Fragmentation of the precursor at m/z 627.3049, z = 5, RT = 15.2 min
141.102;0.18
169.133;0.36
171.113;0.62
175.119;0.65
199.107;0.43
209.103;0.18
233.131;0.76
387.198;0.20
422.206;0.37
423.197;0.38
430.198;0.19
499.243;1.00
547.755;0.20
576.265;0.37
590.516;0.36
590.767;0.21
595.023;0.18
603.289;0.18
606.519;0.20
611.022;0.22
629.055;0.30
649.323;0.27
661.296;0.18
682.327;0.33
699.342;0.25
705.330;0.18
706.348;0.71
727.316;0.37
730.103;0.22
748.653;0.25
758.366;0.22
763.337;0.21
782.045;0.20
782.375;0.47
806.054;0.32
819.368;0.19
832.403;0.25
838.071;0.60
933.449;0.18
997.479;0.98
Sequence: PTPSHTPAGAATPGRGDTPGHATPGHGGATSSAR
Posterior probability: 0.90
Other candidates: none in contention
Formula: C129H202N46O46 | From protein: Splicing factor 3B subunit 1 (SF3B1, O75533) | Species: Homo sapiens | Measured neutral mass: 3131.488 Da
Peak annotations:
- y1, 175.119
- y7, 649.323
- y8, 706.348
- y9++, 422.206
- y11, 997.479
- y11++, 499.243
- y15++, 682.327
- y26+++, 782.045
- y28+++, 838.071
- b2, 199.107
- b6-H2O, 603.289
- a2, 171.113
- HA internal, 209.103
- TPSH internal, 423.197
- y26+++ 13C, 782.375

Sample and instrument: The sample comes from Homo sapiens. The sample: clinical group: histologically normal; time: fetal; material: heart; extract: basic reversed-phase peptide fractionation; method: basic reversed-phase fractionation, LTQ Orbitrap Elite; fraction: 04. Note that fragmentation was by HCD.